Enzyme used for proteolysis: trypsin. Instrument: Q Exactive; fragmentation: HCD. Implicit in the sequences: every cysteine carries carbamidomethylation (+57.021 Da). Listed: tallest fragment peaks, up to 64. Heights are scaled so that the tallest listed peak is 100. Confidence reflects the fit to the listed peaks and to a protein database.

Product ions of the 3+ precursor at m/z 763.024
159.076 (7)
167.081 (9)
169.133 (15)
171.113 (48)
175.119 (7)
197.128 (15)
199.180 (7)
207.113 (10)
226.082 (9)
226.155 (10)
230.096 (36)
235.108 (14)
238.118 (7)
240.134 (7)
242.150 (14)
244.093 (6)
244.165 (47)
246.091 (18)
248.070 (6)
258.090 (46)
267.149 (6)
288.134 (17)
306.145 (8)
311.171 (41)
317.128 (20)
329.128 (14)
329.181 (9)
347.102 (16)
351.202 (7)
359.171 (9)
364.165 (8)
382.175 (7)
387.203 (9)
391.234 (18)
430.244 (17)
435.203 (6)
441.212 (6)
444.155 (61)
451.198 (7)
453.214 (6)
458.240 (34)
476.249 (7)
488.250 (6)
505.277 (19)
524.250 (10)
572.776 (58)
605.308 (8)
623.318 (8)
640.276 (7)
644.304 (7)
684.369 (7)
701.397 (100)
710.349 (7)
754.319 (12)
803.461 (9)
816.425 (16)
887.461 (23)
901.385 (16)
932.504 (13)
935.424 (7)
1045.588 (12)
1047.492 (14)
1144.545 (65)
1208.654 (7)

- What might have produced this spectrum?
  AVASFFSSSCVPCADPVNFPK 99%

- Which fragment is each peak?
  159.076: int. AS, 169.133: int. VP-28, 171.113: b2, 197.128: int. VP, 207.113: int. SF-28, 226.155: y2-18, 230.096: int. PC-28, 235.108: int. SF, 242.150: b3, 244.165: y2, 248.070: int. SC, 258.090: int. PC, 288.134: int. ASF-18, 306.145: int. ASF, 311.171: b4-18, 329.128: int. PCA, 329.181: b4, 347.102: int. CAD, 351.202: y6(2+), 359.171: int. NFP, 364.165: int. SFF-18, 382.175: int. SFF, 391.234: y3, 444.155: int. PCAD, 453.214: int. ASFF, 458.240: b5-18, 476.249: b5, 488.250: y4-17, 505.277: y4, 524.250: y9(2+), 572.776: y10(2+), 605.308: b6-18, 623.318: b6, 640.276: int. PCADPV, 684.369: y6-17, 701.397: y6, 710.349: b7, 816.425: y7, 887.461: y8, 1047.492: y9, 1144.545: y10